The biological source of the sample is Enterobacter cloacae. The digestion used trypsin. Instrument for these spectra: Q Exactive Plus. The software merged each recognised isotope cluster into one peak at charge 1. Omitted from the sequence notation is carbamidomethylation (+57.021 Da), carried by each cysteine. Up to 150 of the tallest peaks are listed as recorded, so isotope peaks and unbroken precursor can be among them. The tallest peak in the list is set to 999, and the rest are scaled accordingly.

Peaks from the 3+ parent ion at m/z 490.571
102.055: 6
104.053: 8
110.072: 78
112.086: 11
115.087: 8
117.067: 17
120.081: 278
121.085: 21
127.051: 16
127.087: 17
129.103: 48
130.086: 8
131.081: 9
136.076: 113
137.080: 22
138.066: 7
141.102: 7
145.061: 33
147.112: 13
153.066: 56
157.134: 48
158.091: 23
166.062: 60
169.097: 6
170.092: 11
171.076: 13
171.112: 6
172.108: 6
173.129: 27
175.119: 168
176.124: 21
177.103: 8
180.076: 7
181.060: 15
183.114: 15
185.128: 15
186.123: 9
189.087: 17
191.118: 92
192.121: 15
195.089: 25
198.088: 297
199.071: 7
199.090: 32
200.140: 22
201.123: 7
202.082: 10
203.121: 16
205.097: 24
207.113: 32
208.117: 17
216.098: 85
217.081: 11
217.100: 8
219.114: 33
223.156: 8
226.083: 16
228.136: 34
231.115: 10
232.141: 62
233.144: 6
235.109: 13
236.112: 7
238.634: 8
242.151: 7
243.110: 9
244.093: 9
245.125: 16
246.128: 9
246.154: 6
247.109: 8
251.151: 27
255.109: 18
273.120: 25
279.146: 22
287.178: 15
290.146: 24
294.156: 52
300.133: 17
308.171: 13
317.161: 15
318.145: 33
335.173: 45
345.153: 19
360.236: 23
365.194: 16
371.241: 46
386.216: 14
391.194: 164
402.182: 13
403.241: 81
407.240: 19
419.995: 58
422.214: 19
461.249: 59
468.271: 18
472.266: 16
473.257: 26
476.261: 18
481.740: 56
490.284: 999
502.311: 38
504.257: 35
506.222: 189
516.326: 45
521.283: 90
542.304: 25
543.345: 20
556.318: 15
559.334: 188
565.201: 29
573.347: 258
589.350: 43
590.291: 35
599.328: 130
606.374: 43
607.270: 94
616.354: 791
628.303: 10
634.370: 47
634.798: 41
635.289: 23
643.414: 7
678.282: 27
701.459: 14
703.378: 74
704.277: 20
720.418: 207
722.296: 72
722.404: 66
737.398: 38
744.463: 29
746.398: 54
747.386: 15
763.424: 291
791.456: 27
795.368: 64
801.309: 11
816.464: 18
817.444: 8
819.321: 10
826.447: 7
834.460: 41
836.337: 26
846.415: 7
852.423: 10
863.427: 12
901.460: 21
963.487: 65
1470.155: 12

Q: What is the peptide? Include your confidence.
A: VGHLNLNDTDTDR
Estimated confidence: 99%
Also possible: none close

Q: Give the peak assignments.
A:
  175.119 y_1
  290.146 y_2
  391.194 y_3
  506.222 y_4
  607.270 y_5
  722.296 y_6
  836.337 y_7
  294.156 b_3
  407.240 b_4
  521.283 b_5
  634.370 b_6
  158.091 y_1-NH3
  273.120 y_2-NH3
  504.257 b_5-NH3
  616.354 b_6-H2O
  846.415 b_8-NH3
  129.103 a_2
  606.374 a_6
  308.171 int. GHL
  365.194 int. HLN
  422.214 int. GHLN
  110.072 H immonium
  112.086 R-NH3 immonium
  176.124 y_1 M+1

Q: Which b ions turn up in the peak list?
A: b3, b4, b5 and b6.

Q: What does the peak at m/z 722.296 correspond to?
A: You are looking at y_6 at m/z 722.296, which corresponds to the last 6 residues (DTDTDR), charge 1+.

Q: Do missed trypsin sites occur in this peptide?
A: No site was missed.

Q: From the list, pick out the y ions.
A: y1, y2, y3, y4, y5, y6 and y7.